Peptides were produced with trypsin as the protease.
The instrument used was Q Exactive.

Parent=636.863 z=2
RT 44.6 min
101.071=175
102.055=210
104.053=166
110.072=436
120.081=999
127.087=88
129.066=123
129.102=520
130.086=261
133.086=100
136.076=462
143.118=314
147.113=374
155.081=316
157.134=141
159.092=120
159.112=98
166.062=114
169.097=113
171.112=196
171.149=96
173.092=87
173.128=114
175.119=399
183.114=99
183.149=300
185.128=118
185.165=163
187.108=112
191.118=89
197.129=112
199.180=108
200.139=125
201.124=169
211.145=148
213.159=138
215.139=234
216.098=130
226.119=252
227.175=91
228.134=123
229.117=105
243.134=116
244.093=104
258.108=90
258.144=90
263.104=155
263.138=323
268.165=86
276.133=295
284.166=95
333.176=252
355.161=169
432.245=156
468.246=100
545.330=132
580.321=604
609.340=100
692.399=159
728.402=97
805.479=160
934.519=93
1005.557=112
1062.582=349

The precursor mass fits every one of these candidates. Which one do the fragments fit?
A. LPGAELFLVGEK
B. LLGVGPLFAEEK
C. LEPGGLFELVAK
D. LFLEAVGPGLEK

Answer: A, LPGAELFLVGEK.

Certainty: 0.99
Labelled peaks: 120.081 (imm F), 580.321 (y11^2+), 129.102 (y1-18), 147.113 (y1), 1062.582 (y10), 183.149 (a2), 130.086 (y1-17), 226.119 (int PGA), 333.176 (y3), 102.055 (imm E), 355.161 (int PGAE), 805.479 (y7), 692.399 (y6), 432.245 (y4), 211.145 (b2), 545.330 (y5), 1005.557 (y9), 468.246 (b5), 728.402 (b7), 934.519 (y8), 258.144 (y2-18), 258.108 (int GAE), 268.165 (b3)